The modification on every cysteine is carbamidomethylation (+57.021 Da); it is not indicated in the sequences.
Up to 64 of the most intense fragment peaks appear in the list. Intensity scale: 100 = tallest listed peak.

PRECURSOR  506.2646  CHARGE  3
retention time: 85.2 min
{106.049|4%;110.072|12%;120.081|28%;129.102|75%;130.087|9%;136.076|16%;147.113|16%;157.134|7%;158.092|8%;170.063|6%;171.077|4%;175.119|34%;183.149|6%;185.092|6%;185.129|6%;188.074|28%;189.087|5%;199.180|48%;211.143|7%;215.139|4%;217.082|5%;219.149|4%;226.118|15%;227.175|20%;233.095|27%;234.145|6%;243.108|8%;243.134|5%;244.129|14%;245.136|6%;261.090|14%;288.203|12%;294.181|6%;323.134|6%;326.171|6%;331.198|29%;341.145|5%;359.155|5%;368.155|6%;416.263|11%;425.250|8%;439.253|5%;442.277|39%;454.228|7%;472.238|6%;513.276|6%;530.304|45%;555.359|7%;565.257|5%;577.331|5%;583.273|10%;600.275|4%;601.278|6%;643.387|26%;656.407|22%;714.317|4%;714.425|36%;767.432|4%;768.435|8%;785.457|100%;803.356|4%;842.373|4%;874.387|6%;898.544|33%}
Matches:
  MEDDKLAALNQLR: 99%
Calculated mass: 1515.7715 Da | Error: +0.3 ppm | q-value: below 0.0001
Peaks accounted for: 785.457 y7; 530.304 y4; 714.425 y6; 175.119 y1; 898.544 y8; 233.095 a2; 643.387 y5; 261.090 b2; 288.203 y2; 416.263 y3; 768.435 y7-NH3; 158.092 y1-NH3; 472.238 int. DDKL; 513.276 y4-NH3; 359.155 int. DDK; 803.356 b7; 714.317 b6-H2O
Another precursor seems to contribute: SEFHVNQVFVPSK (3+, m/z 506.60): 147.113 y1; 217.082 b2; 234.145 y2; 331.198 y3; 577.331 y5; 600.275 b5; 842.373 b7

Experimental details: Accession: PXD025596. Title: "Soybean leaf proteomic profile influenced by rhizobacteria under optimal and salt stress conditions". The sample was prepared from Glycine max. Digestion was done with trypsin. Mass spectrometer: Q Exactive HF.